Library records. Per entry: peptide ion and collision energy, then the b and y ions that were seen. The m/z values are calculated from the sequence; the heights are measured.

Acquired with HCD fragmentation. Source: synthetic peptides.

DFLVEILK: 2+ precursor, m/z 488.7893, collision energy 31
(147.113 21) y1
(260.197 56) y2
(263.103 95) b2
(357.742 2) y6++
(373.281 28) y3
(376.187 19) b3
(475.255 1) b4
(502.324 43) y4
(601.392 96) y5
(714.476 100) y6

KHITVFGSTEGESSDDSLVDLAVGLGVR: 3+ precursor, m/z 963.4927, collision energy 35
(175.119 40) y1
(266.161 9) b2
(331.209 12) y3
(379.245 11) b3
(444.293 9) y4
(501.314 52) y5
(579.361 20) b5
(600.383 37) y6
(643.822 8) b12++
(671.420 55) y7
(687.338 9) b13++
(726.430 15) b6
(784.504 43) y8
(788.368 6) b15++
(845.881 10) b16++
(889.397 12) b17++
(899.531 100) y9
(971.531 7) b9
(998.599 67) y10
(1082.024 9) y22++
(1100.573 10) b10
(1111.683 10) y11
(1198.715 9) y12
(1286.638 12) b12
(1313.742 10) y13
(1428.769 11) y14

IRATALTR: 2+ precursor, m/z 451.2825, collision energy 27
(175.119 76) y1
(270.192 19) b2
(341.230 8) b3
(364.227 6) b7++
(389.251 5) y3
(394.741 15) y7++
(442.277 42) b4
(460.288 10) y4
(513.314 14) b5
(561.336 18) y5
(626.398 51) b6
(632.373 100) y6
(727.446 46) b7

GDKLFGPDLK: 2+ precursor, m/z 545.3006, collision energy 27
(147.113 21) y1
(173.056 3) b2
(260.197 100) y2
(301.151 17) b3
(375.224 2) y3
(395.229 1) y7++
(414.235 58) b4
(415.706 1) b8++
(459.276 46) y8++
(472.277 10) y4
(516.790 6) y9++
(529.298 58) y5
(561.303 26) b5
(618.325 6) b6
(676.366 87) y6
(715.377 1) b7
(789.451 44) y7
(830.404 36) b8
(917.545 2) y8
(943.488 6) b9

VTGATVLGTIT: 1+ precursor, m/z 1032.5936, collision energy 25
(201.123 3) b2
(233.150 2) y2
(329.182 14) b4
(430.230 39) b5
(504.303 38) y5
(529.298 84) b6
(603.371 16) y6
(642.382 100) b7
(699.404 35) b8
(704.419 7) y7
(775.456 2) y8
(800.451 54) b9
(832.477 10) y9
(913.535 57) b10
(933.525 2) y10

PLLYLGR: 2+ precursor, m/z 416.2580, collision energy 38
(175.119 58) y1
(211.144 46) b2
(232.140 14) y2
(324.228 7) b3
(345.224 28) y3
(508.288 60) y4
(621.372 100) y5
(734.456 58) y6

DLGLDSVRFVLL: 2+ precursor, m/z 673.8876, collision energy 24
(132.102 22) y1
(229.118 29) b2
(245.186 80) y2
(286.140 54) b3
(399.224 16) b4
(428.730 8) b8++
(502.264 25) b9++
(551.798 28) b10++
(608.340 37) b11++
(647.424 17) y5
(833.524 13) y7
(856.452 12) b8
(948.551 60) y8
(1003.521 20) b9
(1061.635 8) y9
(1102.589 100) b10
(1118.657 47) y10
(1215.673 21) b11

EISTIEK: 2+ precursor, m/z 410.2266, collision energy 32
(147.113 31) y1
(243.134 13) b2
(276.155 41) y2
(289.163 3) y5++
(389.239 40) y3
(431.214 7) b4
(490.287 29) y4
(577.319 100) y5
(690.403 4) y6

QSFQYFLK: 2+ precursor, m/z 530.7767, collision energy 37
(147.113 100) y1
(216.098 8) b2
(260.197 77) y2
(363.166 31) b3
(407.265 54) y3
(570.329 60) y4
(698.387 22) y5
(845.456 17) y6
(914.441 2) b7
(932.488 9) y7

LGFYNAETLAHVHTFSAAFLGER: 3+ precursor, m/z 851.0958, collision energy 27
(171.113 1) b2
(175.119 3) y1
(318.181 4) b3
(382.208 1) y7++
(474.267 1) y4
(481.245 1) b4
(609.301 1) b11++
(618.312 1) y11++
(692.373 1) y6
(727.365 1) b13++
(736.376 4) y13++
(763.410 1) y7
(771.894 4) y14++
(777.889 1) b14++
(828.436 4) y15++
(851.423 100) b15++
(878.960 5) y16++
(943.481 14) y17++
(979.000 11) y18++
(997.510 3) y9
(1036.021 18) y19++
(1039.510 2) b19++
(1098.558 3) y10
(1117.553 14) y20++
(1191.087 1) y21++
(1217.595 1) b11
(1219.598 3) y22++
(1235.617 4) y11
(1334.685 1) y12

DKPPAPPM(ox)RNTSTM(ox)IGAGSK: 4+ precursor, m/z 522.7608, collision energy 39
(147.113 67) y1
(234.145 26) y2
(244.129 22) b2
(291.166 34) y3
(341.182 13) b3
(362.203 18) y4
(419.225 100) y5
(438.235 6) b4
(509.272 44) b5
(527.257 11) y15+++
(532.309 45) y6
(679.344 12) y7
(874.427 6) y17++

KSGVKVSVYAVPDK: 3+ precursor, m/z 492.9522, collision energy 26
(137.081 1) b3++
(147.113 18) y1
(216.134 3) b2
(229.634 1) y4++
(262.140 5) y2
(300.197 9) b6++
(343.713 6) b7++
(346.684 14) y6++
(359.193 81) y3
(372.224 12) b4
(393.248 12) b8++
(396.219 3) y7++
(439.735 1) y8++
(458.261 19) y4
(474.779 7) b9++
(489.269 2) y9++
(500.319 12) b5
(510.298 15) b10++
(529.298 35) y5
(553.316 6) y10++
(559.832 14) b11++
(599.388 8) b6
(602.850 1) y11++
(608.358 1) b12++
(631.361 15) y12++
(665.872 13) b13++
(674.877 100) y13++
(686.420 4) b7
(692.361 56) y6
(785.488 7) b8
(791.430 9) y7
(878.462 16) y8
(948.551 1) b9
(977.530 4) y9
(1019.588 4) b10
(1105.625 1) y10
(1118.657 2) b11